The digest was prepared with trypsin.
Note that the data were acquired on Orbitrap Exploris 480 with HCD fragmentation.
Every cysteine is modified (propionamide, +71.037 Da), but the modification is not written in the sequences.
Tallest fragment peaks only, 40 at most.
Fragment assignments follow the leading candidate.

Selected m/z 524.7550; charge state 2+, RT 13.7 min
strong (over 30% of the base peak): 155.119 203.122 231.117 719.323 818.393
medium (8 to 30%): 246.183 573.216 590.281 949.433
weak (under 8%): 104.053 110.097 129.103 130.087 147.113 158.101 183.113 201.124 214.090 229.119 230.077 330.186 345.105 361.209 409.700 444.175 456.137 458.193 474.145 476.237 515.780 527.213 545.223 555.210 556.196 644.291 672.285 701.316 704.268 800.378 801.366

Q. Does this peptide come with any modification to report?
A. Nope.

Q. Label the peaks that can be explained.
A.
mz,ion
818.393,y7
203.122,a2
719.323,y6
231.117,b2
949.433,y8
590.281,y5
246.183,y2
104.053,imm. M
701.316,y6-H2O
147.113,y1
345.105,NDD internal
229.119,VE internal
361.209,y3
129.103,y1-H2O
476.237,y4
409.700,y7++
201.124,VE-CO internal
444.175,NDDV internal
330.186,b3
230.077,ND internal
458.193,VEND internal
801.366,y7-NH3
130.087,y1-NH3
800.378,y7-H2O

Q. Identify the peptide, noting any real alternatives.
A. VMVENDDVK
Reliability: confident

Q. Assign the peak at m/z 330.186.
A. What appears at m/z 330.186 is b3, namely the first 3 residues (VMV), charge 1+.

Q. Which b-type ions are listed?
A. b2 and b3.